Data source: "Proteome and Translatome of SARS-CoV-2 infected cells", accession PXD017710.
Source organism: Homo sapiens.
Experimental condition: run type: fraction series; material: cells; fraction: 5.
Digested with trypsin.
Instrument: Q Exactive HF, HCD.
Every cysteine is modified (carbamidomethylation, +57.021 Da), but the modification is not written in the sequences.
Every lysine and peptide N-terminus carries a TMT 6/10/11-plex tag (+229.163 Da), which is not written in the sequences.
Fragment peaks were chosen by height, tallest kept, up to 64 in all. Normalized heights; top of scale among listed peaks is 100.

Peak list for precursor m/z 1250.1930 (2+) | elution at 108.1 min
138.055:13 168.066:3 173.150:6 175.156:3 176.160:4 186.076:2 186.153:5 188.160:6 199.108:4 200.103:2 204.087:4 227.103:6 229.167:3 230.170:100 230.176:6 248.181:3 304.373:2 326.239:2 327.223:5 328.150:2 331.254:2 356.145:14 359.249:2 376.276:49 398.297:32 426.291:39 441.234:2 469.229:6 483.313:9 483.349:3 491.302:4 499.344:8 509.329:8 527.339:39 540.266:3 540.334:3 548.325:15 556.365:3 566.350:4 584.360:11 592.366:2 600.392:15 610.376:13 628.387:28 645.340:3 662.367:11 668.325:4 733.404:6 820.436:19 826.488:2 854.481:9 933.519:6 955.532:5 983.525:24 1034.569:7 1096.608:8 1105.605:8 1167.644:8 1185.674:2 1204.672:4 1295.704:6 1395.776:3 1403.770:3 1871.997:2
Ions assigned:
ion	m/z
int. TP	199.108
int. AQ	200.103
int. PE	227.103
cleaved tag	230.170
b1	327.223
int. TPE	328.150
int. PEE	356.145
y1-NH3	359.249
y1	376.276
a2	398.297
b2	426.291
int. PEEI	469.229
y2	491.302
a3	499.344
b3-H2O	509.329
b3	527.339
int. PEEIA	540.266
y3	548.325
a4	600.392
b4-H2O	610.376
b4	628.387
y4-NH3	645.340
y4	662.367
int. PEEIAQ	668.325
y5	733.404
y6	820.436
a6	826.488
b6	854.481
y7	933.519
a7	955.532
b7	983.525
y8	1034.569
b8	1096.608
y9	1105.605
b9	1167.644
y10	1204.672
b10	1295.704
y12	1403.770
y16	1871.997
Top candidate: PVTTPEEIAQVATISANGDK
Reliability: 0.99
Close rivals: nothing close
PTMs: only the fixed ones; Explained intensity: 83%; Bond coverage: 18 of 19; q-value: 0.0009; Source protein: 60 kDa heat shock protein, mitochondrial (HSPD1, P10809)